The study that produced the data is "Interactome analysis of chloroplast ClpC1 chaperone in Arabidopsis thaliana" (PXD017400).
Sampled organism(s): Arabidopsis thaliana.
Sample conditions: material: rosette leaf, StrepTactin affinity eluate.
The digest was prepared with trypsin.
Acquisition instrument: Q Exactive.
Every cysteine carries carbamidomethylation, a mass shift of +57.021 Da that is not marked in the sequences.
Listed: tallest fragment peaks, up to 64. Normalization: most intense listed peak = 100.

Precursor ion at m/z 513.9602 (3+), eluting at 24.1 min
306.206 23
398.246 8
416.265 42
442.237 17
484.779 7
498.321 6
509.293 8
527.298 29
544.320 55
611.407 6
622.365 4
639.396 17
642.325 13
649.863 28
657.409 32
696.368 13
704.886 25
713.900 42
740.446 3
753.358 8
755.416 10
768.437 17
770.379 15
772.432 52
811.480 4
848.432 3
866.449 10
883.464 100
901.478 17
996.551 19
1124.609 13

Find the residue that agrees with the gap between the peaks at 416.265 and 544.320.
Measured gap 128.055 versus residue mass 128.059: a match to glutamine (Q).

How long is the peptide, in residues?
Peptide length = 12 residues.

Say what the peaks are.
398.246 b3, 416.265 y3, 442.237 b7^2, 509.293 b4-NH3, 527.298 y4-NH3, 544.320 y4, 622.365 b5-NH3, 639.396 b5, 649.863 y10^2, 657.409 y5, 704.886 y11-H2O^2, 713.900 y11^2, 740.446 a6, 755.416 y6-NH3, 768.437 b6, 772.432 y6, 866.449 b7-NH3, 883.464 b7, 901.478 y7, 996.551 b8, 1124.609 b9

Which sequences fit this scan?
LQRQLEDLQIQR, 99%

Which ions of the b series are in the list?
b3, b5, b6, b7, b8 and b9.